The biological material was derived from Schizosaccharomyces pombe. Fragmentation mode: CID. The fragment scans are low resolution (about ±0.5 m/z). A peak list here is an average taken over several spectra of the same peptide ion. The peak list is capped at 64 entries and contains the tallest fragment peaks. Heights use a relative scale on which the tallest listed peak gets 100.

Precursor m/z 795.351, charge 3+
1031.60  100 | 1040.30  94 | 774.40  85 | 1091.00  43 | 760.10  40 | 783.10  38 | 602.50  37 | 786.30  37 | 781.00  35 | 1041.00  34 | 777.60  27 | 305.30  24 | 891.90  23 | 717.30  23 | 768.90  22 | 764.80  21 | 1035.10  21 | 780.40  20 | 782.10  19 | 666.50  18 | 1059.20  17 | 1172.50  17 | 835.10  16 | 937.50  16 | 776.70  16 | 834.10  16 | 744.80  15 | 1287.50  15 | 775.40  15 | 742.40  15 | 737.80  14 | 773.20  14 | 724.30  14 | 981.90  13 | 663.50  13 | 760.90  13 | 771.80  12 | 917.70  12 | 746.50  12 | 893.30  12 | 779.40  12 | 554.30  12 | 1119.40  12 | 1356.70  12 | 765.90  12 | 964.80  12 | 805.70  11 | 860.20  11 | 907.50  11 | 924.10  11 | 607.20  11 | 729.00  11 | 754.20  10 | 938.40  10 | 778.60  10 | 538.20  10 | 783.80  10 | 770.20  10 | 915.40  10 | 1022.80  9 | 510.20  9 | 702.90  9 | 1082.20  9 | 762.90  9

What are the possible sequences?
YFQVQDDYLDC[Carbamidomethyl]YGDPTVTGK - 99%

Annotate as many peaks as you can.
1031.60 -> b17-H2O^2+ | 1040.30 -> b17^2+ | 774.40 -> y8 | 1091.00 -> b18^2+ | 602.50 -> y6 | 305.30 -> y3 | 891.90 -> b14^2+ | 717.30 -> y7 | 666.50 -> b5 | 1172.50 -> b9 | 937.50 -> y9 | 744.80 -> y13^2+ | 1287.50 -> b10 | 775.40 -> y8 13C | 724.30 -> b11^2+ | 981.90 -> b16-H2O^2+ | 663.50 -> y12^2+ | 1119.40 -> b19^2+ | 805.70 -> b12^2+ | 860.20 -> y15^2+ | 924.10 -> y16^2+ | 607.20 -> y11^2+ | 938.40 -> y9 13C | 538.20 -> b4 | 1082.20 -> b18-H2O^2+

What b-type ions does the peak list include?
b4, b5, b9, b10, b11, b12, b14, b17, b18 and b19.

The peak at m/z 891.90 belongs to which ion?
mz=891.90; ion=b14^2+; description=the first 14 residues (YFQVQDDYLDCYGD), charge 2+

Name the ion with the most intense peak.
The ion b17-H2O^2+ accounts for m/z 1031.60: the first 17 residues (YFQVQDDYLDCYGDPTV), charge 2+ after loss of water.

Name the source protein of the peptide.
Farnesyl pyrophosphate synthase (fps1, O14230), residues 230 to 249.